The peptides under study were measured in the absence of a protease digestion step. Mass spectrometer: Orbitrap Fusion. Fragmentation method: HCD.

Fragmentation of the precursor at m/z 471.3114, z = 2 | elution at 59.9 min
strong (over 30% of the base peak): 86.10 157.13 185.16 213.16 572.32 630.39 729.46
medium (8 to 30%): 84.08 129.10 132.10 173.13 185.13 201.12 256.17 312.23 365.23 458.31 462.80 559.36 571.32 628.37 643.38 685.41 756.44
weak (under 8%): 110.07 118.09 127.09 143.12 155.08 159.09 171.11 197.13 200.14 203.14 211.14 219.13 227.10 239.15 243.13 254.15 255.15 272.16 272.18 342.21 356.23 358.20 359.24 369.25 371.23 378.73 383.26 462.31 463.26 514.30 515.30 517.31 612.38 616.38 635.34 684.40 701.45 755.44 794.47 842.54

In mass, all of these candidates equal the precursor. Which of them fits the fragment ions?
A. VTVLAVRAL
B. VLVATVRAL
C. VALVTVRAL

Option B, VLVATVRAL. Totals of matched b and y ions: 6 for A, 12 for B and 8 for C.

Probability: 99%
Explained peaks: [(86.10, "Imm-L/I"), (132.10, "y1"), (143.12, "internal VA-CO"), (171.11, "internal VA"), (173.13, "internal TV-CO"), (185.16, "a2"), (201.12, "internal TV"), (203.14, "y2"), (213.16, "b2"), (254.15, "internal VAT-H2O"), (272.16, "internal VAT"), (312.23, "b3"), (342.21, "y3-NH3"), (356.23, "y7-H2O(2+)"), (359.24, "y3"), (365.23, "y7(2+)"), (371.23, "internal VATV"), (383.26, "b4"), (458.31, "y4"), (462.31, "p-H2O(2+)"), (462.80, "p-NH3(2+)"), (559.36, "y5"), (612.38, "y6-H2O"), (630.39, "y6"), (729.46, "y7"), (842.54, "y8")]
Probably co-isolated: ALALGPERL, 2+, precursor 470.28. Ions: b2 185.13, b3 256.17, b4 369.25, y4 514.30, y5 571.32, y6 684.40, y7 755.44